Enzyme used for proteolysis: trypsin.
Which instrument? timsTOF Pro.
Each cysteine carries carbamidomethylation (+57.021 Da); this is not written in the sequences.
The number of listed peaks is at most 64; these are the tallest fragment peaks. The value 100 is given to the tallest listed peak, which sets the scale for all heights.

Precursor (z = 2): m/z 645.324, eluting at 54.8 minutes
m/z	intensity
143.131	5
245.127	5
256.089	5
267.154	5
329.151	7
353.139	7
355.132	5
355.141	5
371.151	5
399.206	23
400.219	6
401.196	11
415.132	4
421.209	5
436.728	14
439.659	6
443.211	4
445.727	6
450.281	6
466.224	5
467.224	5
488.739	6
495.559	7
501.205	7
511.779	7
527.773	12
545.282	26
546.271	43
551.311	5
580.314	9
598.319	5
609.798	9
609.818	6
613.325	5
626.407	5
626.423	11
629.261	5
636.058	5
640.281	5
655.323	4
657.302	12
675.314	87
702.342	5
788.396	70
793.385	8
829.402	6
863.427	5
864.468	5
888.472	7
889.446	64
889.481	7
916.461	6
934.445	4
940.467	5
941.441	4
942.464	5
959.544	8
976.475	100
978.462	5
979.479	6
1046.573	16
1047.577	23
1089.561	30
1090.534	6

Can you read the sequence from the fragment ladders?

For the precursor at m/z 645.324 in charge state 2+, the neutral mass is 1288.633 Da.

y ions in order from the C-terminus, measured from water plus a proton (19.018):
y? 399.206: +380.188 = an unassigned stretch
y? 546.271: +147.065 = F
y? 675.314: +129.043 = E
y? 788.396: +113.082 = L/I
y? 889.446: +101.050 = T
y? 976.475: +87.029 = S
y? 1089.561: +113.086 = L/I
Step from the last y ion to MH+: 200.08 = maybe A + E; order not shown

Take a proton (1.007) as the start and read the b series from the N-terminus:
b? 401.196: +400.189 = an unassigned stretch
b? 978.462: +577.266 = an unassigned stretch
The gap from the last b ion to the whole peptide (MH+, less water) is 293.17, which corresponds to maybe H + R; order not shown

Across the two ladders, b 978.462 to the complement of y 399.206: 87.02 = S

Combined: [gap 200.08]LSTLEFS[gap 293.17]. These steps give only the mass of each gap. L is written for L/I.

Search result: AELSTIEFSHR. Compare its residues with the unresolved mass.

- AE: calculated 200.080, observed 200.08
- HR: calculated 293.160, observed 293.17
Its calculated mass is 1288.641 Da, and the precursor gives 1288.633.

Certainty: 99%
Fragment matches: 399.206 y3; 546.271 y4; 675.314 y5; 788.396 y6; 889.446 y7; 976.475 y8; 488.739 y8++; 1089.561 y9; 545.282 y9++; 609.798 y10++; 401.196 b4; 978.462 b9; 657.302 y5-H2O; 329.151 y5-H2O++; 501.205 int(EFSH)